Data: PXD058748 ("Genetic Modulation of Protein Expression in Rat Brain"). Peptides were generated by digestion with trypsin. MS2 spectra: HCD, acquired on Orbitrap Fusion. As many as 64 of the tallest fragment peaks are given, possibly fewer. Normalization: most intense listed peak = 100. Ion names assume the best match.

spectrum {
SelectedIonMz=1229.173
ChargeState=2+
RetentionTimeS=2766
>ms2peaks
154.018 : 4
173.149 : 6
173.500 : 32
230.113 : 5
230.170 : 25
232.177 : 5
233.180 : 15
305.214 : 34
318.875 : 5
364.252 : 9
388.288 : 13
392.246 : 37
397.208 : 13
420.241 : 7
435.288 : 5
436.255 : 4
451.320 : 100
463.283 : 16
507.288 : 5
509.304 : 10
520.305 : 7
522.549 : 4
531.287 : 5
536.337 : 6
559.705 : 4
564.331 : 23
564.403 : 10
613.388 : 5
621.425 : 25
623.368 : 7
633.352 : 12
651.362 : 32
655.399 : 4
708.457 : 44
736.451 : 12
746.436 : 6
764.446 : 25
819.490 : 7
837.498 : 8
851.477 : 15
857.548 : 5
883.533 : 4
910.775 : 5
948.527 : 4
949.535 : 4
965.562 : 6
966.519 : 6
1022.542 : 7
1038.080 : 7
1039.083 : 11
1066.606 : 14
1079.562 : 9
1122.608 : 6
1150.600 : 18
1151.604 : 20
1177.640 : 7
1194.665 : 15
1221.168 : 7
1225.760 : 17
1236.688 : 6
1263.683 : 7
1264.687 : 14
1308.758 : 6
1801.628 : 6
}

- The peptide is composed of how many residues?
  19 amino acid residues.

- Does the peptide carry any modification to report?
  Yes, the peptide bears a TMTpro tag on the N-terminus and a TMTpro tag on K19.

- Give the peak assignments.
  451.320	y1
564.403	y2
621.425	y3
708.457	y4
837.498	y5
965.562	y6
1066.606	y7
1194.665	y8
392.246	b1
463.283	b2
564.331	b3
651.362	b4
764.446	b5
851.477	b6
1022.542	b8
1079.562	b9
1150.600	b10
1263.683	b11
819.490	y5-18
948.527	y6-17
1177.640	y8-17
633.352	b4-18
746.436	b5-18
364.252	a1
435.288	a2
536.337	a3
623.368	a4
736.451	a5
1122.608	a10
230.113	int QT
305.214	intact tag
949.535	y6-17 isotope
1151.604	b10 isotope

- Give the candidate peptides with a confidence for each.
  [TMTpro]-SATSLSNGGAIQTQESGIK[TMTpro] (0.99)

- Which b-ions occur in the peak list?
  b1, b2, b3, b4, b5, b6, b8, b9, b10 and b11.

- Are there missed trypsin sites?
  Missed cleavages: none.

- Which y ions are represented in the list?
  y1, y2, y3, y4, y5, y6, y7 and y8.